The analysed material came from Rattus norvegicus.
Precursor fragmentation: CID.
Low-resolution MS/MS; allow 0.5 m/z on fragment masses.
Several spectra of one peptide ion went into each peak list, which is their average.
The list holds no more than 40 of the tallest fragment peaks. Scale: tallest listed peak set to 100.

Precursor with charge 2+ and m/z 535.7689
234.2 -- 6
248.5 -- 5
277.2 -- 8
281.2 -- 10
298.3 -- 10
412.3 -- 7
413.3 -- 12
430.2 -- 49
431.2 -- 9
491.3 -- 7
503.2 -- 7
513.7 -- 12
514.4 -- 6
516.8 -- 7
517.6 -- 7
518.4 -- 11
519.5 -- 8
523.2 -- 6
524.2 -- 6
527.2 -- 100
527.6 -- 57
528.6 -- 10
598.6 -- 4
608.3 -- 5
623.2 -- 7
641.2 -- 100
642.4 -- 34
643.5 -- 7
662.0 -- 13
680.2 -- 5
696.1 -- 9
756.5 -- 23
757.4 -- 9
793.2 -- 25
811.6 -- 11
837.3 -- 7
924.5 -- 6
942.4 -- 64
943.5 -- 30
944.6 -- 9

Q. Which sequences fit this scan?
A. KWDPFYSK (prob. 99%)

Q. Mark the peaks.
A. 641.2 y5, 942.4 y7, 527.6 precursor-NH3²⁺, 430.2 b3, 943.5 y7 isotope, 756.5 y6, 413.3 b3-NH3, 298.3 b2-NH3, 431.2 b3 isotope, 757.4 y6 isotope, 623.2 y5-H2O, 412.3 b3-H2O, 837.3 b6, 234.2 y2

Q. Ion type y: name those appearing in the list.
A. y2, y5, y6 and y7.